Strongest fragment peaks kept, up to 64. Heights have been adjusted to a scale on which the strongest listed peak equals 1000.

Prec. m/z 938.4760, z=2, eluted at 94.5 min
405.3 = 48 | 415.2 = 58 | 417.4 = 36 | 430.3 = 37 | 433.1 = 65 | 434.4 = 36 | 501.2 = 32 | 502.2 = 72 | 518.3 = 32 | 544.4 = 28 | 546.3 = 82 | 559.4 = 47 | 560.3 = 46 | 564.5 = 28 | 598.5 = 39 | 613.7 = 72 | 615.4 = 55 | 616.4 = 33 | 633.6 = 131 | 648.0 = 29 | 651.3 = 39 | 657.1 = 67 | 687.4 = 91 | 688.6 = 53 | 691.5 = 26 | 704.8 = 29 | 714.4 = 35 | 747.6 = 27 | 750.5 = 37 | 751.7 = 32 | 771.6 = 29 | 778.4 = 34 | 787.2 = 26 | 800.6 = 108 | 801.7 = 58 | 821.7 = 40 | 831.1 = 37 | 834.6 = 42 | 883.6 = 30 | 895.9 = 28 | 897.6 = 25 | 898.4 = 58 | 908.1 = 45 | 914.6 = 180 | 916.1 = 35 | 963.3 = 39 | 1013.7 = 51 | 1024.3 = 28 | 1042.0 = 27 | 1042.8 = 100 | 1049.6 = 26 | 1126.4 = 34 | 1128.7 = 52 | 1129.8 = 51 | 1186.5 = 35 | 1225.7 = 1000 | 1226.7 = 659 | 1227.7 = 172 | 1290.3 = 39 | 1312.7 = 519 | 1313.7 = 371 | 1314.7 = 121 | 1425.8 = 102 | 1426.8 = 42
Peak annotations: 1225.7 (y11) | 1226.7 (y11 13C) | 1312.7 (y12) | 1313.7 (y12 13C) | 914.6 (y8) | 800.6 (y7) | 1425.8 (y13) | 687.4 (y6) | 546.3 (b5-H2O) | 433.1 (b4-H2O) | 801.7 (y7 13C) | 1128.7 (y10) | 1013.7 (y9) | 559.4 (y5) | 1426.8 (y13 13C) | 651.3 (b6) | 430.3 (y4)
Possible identities:
#1 ESSFLSPDVNLQELAAR [very strong]
Mods: none | Calculated monoisotopic mass: 1874.9374 Da | Error: +0.0 ppm | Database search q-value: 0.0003 | Observed mass: 1874.937 Da | Residues the ladder does not order: E1-F4, L14-R17

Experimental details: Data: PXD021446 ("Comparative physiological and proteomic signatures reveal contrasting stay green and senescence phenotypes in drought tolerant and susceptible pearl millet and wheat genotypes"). Organisms in this study: Triticum aestivum and [Pennisetum] glaucum subsp. monodii. The sample: extract: total protein, SDS-PAGE pre-fractionated, in-gel tryptic digest. For digestion, trypsin was used. Note that the data were acquired on LTQ Orbitrap Elite with CID fragmentation. The fragment scans are low resolution (about ±0.5 m/z).